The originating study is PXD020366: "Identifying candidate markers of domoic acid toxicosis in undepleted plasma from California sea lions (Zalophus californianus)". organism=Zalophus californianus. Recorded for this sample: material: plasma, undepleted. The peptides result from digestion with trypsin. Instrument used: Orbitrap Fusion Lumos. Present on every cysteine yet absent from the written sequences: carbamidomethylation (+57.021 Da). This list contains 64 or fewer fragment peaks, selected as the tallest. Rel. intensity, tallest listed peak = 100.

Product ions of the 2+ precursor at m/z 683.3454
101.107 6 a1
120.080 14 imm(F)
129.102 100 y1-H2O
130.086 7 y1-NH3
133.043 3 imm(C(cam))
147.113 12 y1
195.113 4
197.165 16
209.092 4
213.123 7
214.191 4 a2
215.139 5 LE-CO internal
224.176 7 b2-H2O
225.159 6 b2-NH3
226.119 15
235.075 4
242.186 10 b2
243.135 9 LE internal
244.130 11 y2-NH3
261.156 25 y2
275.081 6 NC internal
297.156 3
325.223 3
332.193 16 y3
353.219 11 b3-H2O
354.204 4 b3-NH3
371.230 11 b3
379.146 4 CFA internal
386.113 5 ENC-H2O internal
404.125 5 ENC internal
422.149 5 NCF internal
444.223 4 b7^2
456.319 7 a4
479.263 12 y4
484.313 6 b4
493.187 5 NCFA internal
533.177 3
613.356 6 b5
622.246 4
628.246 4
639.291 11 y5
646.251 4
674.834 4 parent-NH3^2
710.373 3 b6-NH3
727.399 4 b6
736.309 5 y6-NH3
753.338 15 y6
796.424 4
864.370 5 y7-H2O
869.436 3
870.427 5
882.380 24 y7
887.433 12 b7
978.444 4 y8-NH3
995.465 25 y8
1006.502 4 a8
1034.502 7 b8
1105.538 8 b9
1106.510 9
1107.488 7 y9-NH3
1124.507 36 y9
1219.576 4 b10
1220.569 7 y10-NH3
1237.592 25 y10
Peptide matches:
1) KLEIENCFANK | firm
Mods: only the fixed ones | Formula: C59H96N16O19S | Theoretical neutral mass: 1364.6758 Da | Precursor error: +0.3 ppm | Explained intensity: 86% | Backbone bonds with an ion: 10 of 10 | Protein: Pregnancy zone protein-like isoform X1 (LOC113922136, A0A6J2D000) | Location: 555-565 | Order taken from the database: none